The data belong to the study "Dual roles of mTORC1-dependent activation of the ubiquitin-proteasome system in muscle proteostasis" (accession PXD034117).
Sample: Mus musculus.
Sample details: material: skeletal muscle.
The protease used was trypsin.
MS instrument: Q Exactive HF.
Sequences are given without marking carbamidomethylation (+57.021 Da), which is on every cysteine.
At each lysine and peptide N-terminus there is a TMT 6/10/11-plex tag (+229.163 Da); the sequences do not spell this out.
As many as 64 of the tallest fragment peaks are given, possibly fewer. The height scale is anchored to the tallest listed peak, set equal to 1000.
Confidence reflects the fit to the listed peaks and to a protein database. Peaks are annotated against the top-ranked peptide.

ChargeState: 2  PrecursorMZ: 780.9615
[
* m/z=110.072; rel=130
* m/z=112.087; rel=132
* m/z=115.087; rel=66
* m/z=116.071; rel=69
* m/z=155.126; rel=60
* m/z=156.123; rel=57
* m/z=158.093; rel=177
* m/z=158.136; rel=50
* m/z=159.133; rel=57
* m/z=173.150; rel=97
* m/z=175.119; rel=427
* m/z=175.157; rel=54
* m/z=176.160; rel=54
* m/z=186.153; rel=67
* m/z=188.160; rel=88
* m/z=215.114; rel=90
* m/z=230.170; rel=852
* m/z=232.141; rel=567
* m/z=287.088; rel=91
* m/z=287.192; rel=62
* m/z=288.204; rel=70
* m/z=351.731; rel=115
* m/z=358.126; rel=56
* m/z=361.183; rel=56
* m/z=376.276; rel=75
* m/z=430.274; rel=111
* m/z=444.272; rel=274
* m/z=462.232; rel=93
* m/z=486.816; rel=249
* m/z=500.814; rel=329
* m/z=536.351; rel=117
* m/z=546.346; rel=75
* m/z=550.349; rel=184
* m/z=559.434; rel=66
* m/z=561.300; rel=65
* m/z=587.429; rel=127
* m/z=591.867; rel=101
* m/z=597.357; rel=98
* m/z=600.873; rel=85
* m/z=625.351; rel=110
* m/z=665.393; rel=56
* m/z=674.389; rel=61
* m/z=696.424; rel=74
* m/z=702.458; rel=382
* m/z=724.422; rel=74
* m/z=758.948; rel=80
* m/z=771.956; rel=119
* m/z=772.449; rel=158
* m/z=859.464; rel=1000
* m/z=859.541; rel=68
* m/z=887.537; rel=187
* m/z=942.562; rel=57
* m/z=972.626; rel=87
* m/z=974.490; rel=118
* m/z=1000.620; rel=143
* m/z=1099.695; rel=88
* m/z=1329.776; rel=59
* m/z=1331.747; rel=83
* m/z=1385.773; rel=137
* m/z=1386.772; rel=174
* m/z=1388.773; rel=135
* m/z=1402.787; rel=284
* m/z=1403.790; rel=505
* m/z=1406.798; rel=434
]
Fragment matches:
| m/z | ion |
|---|---|
| 112.087 | Imm-R-NH3 |
| 158.093 | y1-NH3 |
| 175.119 | y1 |
| 215.114 | y2-NH3 |
| 230.170 | intact tag |
| 232.141 | y2 |
| 361.183 | y3 |
| 462.232 | y4 |
| 500.814 | b5++ |
| 550.349 | b6++ |
| 559.434 | a1 |
| 561.300 | y5 |
| 587.429 | b1 |
| 591.867 | b7-H2O++ |
| 600.873 | b7++ |
| 665.393 | b8++ |
| 674.389 | y6 |
| 702.458 | b2 |
| 771.956 | parent-H2O++ |
| 772.449 | parent-NH3++ |
| 859.464 | y8 |
| 859.541 | a4 |
| 887.537 | b4 |
| 972.626 | a5 |
| 974.490 | y9 |
| 1000.620 | b5 |
| 1099.695 | b6 |
| 1329.776 | b8 |
Proposed peptides:
1. KDGQLVTEGR - 99%
Molecular formula: C61[13C]8H119N17[15N]2O21
Mass error: +3.0 ppm
Backbone bonds with an ion: 8 of 9
Protein: Obscurin (Obscn, A2AAJ9)
Position in protein: 271-280
Organism: Mus musculus
Observed mass: 1559.908 Da